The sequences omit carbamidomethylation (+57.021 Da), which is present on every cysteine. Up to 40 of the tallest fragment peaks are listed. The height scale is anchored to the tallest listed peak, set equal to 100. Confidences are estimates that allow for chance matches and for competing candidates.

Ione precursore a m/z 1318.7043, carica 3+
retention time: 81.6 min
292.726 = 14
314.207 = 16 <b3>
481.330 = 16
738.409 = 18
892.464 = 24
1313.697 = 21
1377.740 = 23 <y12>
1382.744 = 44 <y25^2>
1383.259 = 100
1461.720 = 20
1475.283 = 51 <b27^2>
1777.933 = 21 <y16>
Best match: LVTYQTDALGQPVHQILVEAATDIDKELYLGAVVDR (prob. 60%)
Measured neutral mass: 3953.091 Da

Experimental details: Peptides were generated by digestion with trypsin. The instrument in this experiment was Q Exactive HF; ions were fragmented by HCD.